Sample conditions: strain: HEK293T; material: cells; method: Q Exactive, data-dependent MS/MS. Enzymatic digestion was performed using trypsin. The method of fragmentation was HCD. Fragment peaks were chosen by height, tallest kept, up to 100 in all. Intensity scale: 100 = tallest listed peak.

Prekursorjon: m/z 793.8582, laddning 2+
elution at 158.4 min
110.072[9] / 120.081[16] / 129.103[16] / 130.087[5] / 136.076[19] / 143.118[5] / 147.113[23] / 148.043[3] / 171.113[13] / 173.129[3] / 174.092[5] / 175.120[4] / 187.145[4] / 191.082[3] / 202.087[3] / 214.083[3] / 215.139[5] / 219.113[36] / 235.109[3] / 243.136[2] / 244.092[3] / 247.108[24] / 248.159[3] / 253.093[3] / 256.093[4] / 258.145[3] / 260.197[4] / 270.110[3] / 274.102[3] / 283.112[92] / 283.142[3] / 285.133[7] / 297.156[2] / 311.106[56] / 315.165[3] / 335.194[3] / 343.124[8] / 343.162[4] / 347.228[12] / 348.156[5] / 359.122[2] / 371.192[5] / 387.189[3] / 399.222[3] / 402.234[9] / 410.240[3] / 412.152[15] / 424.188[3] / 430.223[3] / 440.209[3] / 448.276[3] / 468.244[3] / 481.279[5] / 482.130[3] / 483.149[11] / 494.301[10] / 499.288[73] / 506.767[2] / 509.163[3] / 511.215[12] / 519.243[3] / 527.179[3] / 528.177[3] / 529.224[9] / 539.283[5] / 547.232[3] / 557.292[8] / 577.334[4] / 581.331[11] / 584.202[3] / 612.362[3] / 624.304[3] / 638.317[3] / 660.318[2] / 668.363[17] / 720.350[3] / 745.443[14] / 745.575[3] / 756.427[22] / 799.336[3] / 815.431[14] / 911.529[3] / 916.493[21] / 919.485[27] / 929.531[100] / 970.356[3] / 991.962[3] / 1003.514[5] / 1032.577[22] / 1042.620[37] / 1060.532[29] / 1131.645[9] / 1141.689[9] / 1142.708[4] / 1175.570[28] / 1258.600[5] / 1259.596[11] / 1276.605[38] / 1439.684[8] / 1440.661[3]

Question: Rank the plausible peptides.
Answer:
1. M[+15.9949]YTDGSTFSSFSLK [99%]

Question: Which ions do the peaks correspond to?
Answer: {"120.081": "Imm-F", "129.103": "y(1)-H2O", "130.087": "y(1)-NH3", "136.076": "Imm-Y", "147.113": "y(1)", "235.109": "int(FS)", "247.108": "b(2)-CH4SO", "256.093": "int(TDG-H2O)", "260.197": "y(2)", "274.102": "int(TDG)", "283.112": "a(2)", "311.106": "b(2)", "347.228": "y(3)", "348.156": "b(3)-CH4SO", "412.152": "b(3)", "494.301": "y(4)", "509.163": "b(4)-H2O", "527.179": "b(4)", "581.331": "y(5)", "584.202": "b(5)", "668.363": "y(6)", "720.350": "y(13) 2+", "815.431": "y(7)", "916.493": "y(8)", "1003.514": "y(9)", "1060.532": "y(10)", "1175.570": "y(11)", "1258.600": "y(12)-H2O", "1259.596": "y(12)-NH3", "1276.605": "y(12)", "1439.684": "y(13)"}

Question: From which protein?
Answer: Intermembrane lipid transfer protein VPS13A (VPS13A, Q96RL7), residues 1441 to 1454.

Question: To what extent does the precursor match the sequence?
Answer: The m/z calculates to 793.8558, so the error is +3.0 ppm.

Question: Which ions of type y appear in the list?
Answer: y1, y2, y3, y4, y5, y6, y7, y8, y9, y10, y11, y12 and y13.